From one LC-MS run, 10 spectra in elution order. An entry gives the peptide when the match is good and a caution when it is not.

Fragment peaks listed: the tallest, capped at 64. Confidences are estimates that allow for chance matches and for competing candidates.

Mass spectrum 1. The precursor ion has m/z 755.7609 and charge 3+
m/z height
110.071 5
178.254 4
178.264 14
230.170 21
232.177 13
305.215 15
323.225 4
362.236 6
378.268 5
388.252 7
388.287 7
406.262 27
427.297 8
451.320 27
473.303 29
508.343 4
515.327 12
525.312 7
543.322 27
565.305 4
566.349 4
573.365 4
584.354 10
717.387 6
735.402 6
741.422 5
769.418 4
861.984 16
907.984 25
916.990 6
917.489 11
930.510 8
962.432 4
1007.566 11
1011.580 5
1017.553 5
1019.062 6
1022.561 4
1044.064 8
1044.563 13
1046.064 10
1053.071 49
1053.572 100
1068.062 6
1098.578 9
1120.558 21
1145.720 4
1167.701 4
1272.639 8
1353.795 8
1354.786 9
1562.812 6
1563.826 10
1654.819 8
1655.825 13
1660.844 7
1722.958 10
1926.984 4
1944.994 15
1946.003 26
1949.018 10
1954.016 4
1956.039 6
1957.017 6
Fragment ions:
- 406.262: b(1)
- 451.320: y(1)
- 543.322: b(2)
- 907.984: b(10)²⁺
- 1120.558: b(7)
- 861.984: y(9)²⁺
- 305.215: cleaved tag
- 515.327: a(2)
- 1722.958: y(9)
- 930.510: y(10)²⁺
- 525.312: b(2)-H2O
- 717.387: internal D[+21.9819]K[+304.2071]F
- 741.422: a(4)
- 110.071: imm H
- 378.268: a(1)
- 1145.720: y(4)
- 769.418: b(4)
- 573.365: y(4)²⁺
- 566.349: y(2)
Sequence: [+304.2071]-THPETLDK[+304.2071]FDK[+304.2071] with a sodium ion in place of a proton (+21.982 Da); the site is not settled - very likely, 90%

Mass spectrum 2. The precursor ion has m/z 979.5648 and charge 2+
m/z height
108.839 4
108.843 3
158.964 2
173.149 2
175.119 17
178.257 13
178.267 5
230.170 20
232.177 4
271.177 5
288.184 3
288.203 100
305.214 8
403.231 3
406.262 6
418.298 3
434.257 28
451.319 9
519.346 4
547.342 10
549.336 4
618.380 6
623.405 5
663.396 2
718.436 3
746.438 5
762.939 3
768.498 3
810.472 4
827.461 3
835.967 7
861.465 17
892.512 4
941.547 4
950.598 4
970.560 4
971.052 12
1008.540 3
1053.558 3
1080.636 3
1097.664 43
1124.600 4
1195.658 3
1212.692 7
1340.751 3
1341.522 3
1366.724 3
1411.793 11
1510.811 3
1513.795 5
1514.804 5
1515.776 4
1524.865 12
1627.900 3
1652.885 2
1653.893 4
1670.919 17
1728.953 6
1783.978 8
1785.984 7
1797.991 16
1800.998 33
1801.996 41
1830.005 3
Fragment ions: no ion series assigned
Sequence: unknown

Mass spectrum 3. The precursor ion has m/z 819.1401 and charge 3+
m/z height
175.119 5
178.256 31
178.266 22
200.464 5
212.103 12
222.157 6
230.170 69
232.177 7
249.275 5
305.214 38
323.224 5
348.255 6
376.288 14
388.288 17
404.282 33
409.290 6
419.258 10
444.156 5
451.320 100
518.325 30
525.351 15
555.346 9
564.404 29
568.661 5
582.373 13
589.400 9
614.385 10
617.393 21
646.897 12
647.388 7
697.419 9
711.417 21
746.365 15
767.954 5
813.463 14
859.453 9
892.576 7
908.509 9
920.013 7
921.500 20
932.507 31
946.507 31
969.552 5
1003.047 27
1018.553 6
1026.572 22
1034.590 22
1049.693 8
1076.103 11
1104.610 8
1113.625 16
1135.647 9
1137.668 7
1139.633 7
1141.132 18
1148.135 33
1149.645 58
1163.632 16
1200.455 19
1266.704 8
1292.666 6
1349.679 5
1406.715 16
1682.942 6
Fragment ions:
- 451.320: y(1)
- 305.214: cleaved tag
- 404.282: b(1)
- 946.507: b(11)²⁺
- 518.325: b(2)
- 564.404: y(2)
- 1003.047: b(12)²⁺
- 1034.590: y(6)
- 1026.572: y(12)²⁺
- 711.417: b(7)²⁺
- 617.393: b(3)
- 921.500: y(5)
- 1163.632: y(7)
- 1406.715: y(9)
- 525.351: b(4)²⁺
- 813.463: parent-NH3³⁺
- 376.288: a(1)
- 582.373: b(5)²⁺
- 646.897: b(6)²⁺
- 589.400: a(3)
- 1049.693: b(4)
- 920.013: y(10)²⁺
- 1292.666: y(8)
- 969.552: y(11)²⁺
- 767.954: b(8)²⁺
Sequence: [+304.2071]-VNVK[+304.2071]NEEID[-18.0106]EMIK[+304.2071] - toss-up, 50%; else [+304.2071]-VNVK[+304.2071]NEEIDE[-18.0106]MIK[+304.2071] - long shot, 35%
These differ only in where the modification sits.

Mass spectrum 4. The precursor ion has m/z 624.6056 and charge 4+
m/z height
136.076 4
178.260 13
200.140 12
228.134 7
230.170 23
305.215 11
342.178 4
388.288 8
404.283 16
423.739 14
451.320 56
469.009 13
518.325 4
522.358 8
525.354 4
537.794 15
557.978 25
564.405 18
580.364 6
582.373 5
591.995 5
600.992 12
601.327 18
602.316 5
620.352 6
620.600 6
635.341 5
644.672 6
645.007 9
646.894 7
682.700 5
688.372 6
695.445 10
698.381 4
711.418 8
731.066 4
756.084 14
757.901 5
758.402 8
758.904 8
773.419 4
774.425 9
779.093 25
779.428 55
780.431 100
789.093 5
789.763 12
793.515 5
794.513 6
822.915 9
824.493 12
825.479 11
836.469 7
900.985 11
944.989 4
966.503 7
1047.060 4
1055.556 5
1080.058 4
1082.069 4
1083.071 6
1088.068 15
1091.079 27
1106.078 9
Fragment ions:
- 451.320: y(1)
- 564.405: y(2)
- 404.283: b(1)
- 537.794: y(6)²⁺
- 423.739: y(4)²⁺
- 305.215: cleaved tag
- 900.985: b(10)²⁺
- 825.479: b(9)²⁺
- 695.445: y(3)
- 711.418: b(7)²⁺
- 646.894: b(6)²⁺
- 966.503: b(11)²⁺
- 620.352: parent-NH3⁴⁺
- 620.600: parent-NH3⁴⁺ 13C
- 602.316: y(7)²⁺
- 582.373: b(5)²⁺
- 518.325: b(2)
- 525.354: b(4)²⁺
Sequence: [+304.2071]-VNVK[+304.2071]NEEIDEMIK[+304.2071] and a sodium ion in place of a proton (+21.982 Da), position not fixed by the fragments - very likely, 90%

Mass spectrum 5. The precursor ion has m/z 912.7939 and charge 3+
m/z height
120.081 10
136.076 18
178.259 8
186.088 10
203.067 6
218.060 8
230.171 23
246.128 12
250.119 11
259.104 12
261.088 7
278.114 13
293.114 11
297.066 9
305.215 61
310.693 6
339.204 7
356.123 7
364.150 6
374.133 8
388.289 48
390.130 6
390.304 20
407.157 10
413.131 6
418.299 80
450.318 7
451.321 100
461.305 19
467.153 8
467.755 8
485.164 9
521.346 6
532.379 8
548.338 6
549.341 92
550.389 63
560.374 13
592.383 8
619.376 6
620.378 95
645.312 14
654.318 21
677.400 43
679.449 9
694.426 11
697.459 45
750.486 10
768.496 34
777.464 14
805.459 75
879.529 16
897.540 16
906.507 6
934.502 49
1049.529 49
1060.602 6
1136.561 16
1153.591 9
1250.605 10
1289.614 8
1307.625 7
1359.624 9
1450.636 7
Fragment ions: no ion series assigned
Sequence: unknown

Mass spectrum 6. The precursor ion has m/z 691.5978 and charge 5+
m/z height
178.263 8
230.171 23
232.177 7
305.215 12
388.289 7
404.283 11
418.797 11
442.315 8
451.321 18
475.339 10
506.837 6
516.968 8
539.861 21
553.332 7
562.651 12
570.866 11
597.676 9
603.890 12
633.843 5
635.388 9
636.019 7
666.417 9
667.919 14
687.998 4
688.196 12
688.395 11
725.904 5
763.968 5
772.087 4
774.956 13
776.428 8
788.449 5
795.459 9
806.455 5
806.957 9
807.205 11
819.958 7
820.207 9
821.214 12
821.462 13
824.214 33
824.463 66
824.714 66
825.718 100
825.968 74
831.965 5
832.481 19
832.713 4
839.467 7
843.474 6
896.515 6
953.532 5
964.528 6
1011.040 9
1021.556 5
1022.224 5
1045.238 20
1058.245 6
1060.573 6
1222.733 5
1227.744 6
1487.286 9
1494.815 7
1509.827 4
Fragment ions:
- 539.861: b(4)²⁺
- 832.481: b(9)²⁺
- 451.321: y(1)
- 667.919: b(6)²⁺
- 688.196: parent-NH3⁵⁺
- 603.890: b(5)²⁺
- 305.215: cleaved tag
- 570.866: y(4)²⁺
- 404.283: b(1)
- 688.395: parent-NH3⁵⁺ 13C
- 418.797: b(2)²⁺
- 475.339: b(3)²⁺
- 597.676: y(10)³⁺
- 635.388: y(5)²⁺
- 1011.040: y(12)²⁺
- 442.315: y(2)²⁺
- 839.467: y(9)²⁺
- 636.019: y(11)³⁺
- 1060.573: y(13)²⁺
- 506.837: y(3)²⁺
- 964.528: b(11)²⁺
- 953.532: y(11)²⁺
- 687.998: parent-H2O⁵⁺
Sequence: [+304.2071]-VK[+304.2071]LEQQVDDLEGSLEQEK[+304.2071]K[+304.2071] with a sodium ion in place of a proton (+21.982 Da) (unlocalised) - very likely, 90%

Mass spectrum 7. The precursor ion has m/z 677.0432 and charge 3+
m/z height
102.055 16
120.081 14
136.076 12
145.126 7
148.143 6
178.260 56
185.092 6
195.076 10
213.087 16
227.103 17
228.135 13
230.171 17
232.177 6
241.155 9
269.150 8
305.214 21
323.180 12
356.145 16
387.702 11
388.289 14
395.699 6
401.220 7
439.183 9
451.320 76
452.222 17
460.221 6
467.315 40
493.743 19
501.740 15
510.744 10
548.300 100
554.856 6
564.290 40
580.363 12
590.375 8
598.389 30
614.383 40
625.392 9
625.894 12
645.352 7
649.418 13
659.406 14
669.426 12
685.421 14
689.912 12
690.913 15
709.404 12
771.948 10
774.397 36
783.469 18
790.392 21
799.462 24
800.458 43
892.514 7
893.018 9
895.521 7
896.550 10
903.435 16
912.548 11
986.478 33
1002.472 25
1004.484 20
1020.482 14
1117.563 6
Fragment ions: no ion series assigned
Sequence: no confident match

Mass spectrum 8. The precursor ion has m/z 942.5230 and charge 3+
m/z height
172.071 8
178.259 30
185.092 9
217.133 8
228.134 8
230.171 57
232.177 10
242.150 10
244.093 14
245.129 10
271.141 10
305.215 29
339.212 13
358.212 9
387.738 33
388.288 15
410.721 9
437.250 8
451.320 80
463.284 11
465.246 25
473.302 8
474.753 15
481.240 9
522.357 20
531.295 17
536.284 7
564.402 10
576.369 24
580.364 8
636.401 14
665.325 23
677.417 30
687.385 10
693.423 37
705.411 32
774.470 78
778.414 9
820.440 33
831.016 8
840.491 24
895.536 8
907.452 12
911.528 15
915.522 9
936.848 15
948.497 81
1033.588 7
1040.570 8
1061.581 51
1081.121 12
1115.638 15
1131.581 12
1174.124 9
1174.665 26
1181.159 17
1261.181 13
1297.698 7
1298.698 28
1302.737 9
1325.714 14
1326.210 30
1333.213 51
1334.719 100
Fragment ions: no ion series assigned
Sequence: unknown

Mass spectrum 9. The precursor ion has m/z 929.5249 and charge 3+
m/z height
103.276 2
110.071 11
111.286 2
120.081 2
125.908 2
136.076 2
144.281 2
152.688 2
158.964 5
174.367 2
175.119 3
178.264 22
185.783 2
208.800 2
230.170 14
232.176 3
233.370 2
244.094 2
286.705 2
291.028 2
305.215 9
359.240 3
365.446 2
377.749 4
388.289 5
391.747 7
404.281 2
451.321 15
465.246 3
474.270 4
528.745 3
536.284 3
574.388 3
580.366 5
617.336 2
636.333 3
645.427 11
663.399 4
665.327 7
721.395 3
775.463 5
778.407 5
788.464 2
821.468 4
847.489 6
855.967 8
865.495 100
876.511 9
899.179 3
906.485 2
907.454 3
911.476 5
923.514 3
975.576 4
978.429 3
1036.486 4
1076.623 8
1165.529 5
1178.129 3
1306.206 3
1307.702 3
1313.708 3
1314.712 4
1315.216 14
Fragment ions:
- 451.321: y(1)
- 305.215: cleaved tag
- 876.511: y(5)
- 1076.623: y(7)
- 855.967: b(9)²⁺
- 665.327: b(3)
- 775.463: y(4)
- 778.407: b(4)
- 1165.529: b(7)
- 975.576: y(6)
- 1036.486: b(6)
- 465.246: b(1)
- 923.514: parent-H2O³⁺
- 536.284: b(2)
- 907.454: b(5)
- 906.485: b(10)²⁺
Sequence: [+304.2071]-C[+57.0215]AELEEELK[+304.2071]TVTN[-17.0265]NLK[+304.2071] - long shot, 35%; else [+304.2071]-C[+57.0215]AELEEELK[+304.2071]TVTNN[-17.0265]LK[+304.2071] - long shot, 35%
These differ only in where the modification sits.

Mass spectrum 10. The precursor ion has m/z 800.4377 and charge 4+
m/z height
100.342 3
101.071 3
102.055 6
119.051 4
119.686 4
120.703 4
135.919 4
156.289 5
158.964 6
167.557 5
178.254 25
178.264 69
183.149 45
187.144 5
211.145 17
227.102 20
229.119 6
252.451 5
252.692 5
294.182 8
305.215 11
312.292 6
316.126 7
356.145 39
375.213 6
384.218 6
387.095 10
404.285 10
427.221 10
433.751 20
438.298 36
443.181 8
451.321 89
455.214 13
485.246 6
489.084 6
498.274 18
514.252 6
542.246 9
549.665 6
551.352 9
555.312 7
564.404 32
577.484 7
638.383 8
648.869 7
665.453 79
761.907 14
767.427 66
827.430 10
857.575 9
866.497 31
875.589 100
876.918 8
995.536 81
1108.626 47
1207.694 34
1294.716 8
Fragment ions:
- 875.589: y(5)
- 451.321: y(1)
- 995.536: b(6)
- 665.453: y(3)
- 767.427: b(4)
- 1108.626: b(7)
- 183.149: internal PI-CO
- 356.145: internal PEE
- 438.298: y(5)²⁺
- 1207.694: b(8)
- 564.404: y(2)
- 866.497: b(5)
- 227.102: internal PE
- 211.145: internal PI
- 455.214: internal PEEV
- 305.215: cleaved tag
- 404.285: b(1)
- 857.575: y(5)-H2O
- 551.352: b(2)
- 443.181: internal SPEE
- 638.383: b(3)
- 1294.716: b(9)
- 316.126: internal SNN
- 229.119: internal EV
- 102.055: imm E
- 101.071: imm Q
Sequence: [+304.2071]-VFSEVELVSNNMQSPEEVPITLK[+304.2071] picked at isotope +1 - very likely, 95%
Elemental formula: C130[13C]14H235N29[15N]4O45S
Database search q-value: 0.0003

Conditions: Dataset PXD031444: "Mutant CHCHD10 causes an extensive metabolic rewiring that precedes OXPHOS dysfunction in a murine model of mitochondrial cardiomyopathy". Biological source: Mus musculus. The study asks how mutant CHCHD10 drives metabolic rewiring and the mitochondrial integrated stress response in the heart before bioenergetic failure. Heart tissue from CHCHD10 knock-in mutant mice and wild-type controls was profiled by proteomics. The digestion used trypsin. Peptides were fragmented with HCD and the spectra were recorded on Orbitrap Fusion Lumos.